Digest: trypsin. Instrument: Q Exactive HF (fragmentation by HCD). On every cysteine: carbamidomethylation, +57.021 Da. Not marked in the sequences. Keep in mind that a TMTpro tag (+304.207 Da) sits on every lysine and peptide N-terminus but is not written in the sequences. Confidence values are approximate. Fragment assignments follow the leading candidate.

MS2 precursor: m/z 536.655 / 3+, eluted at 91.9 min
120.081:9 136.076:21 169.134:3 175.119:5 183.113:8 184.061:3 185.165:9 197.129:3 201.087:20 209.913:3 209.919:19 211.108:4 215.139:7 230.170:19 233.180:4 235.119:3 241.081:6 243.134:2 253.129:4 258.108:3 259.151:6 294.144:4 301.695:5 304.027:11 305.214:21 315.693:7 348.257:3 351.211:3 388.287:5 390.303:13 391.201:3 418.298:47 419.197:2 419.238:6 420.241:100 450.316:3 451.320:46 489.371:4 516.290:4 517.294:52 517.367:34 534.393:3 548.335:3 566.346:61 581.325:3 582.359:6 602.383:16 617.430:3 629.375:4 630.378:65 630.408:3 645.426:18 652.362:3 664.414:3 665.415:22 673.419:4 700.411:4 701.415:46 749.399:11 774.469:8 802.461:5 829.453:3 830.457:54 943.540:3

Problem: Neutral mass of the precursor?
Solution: Neutral mass = 3 × (m/z − 1.00728) = 1606.943 Da.

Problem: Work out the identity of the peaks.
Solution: 451.320 (y1 +K) | 566.346 (y2 +D) | 665.415 (y3 +V) | 420.241 (b1 +D) | 517.294 (b2 +P) | 630.378 (b3 +L) | 701.415 (b4 +A) | 830.457 (b5 +E) | 943.540 (b6 +L) | 548.335 (y2-H2O) | 602.383 (a3) | 673.419 (a4) | 802.461 (a5) | 201.087 (internal AE) | 215.139 (internal EL-CO) | 243.134 (internal EL) | 305.214 (tag ion)

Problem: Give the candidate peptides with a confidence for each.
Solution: DPLAELVDK, 0.99

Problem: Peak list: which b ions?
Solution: b1, b2, b3, b4, b5 and b6.

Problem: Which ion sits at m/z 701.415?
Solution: It is b4 at m/z 701.415: the first 4 residues (DPLA), charge 1+.

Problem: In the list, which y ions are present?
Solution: y1, y2 and y3.

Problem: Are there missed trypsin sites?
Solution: Count: 0.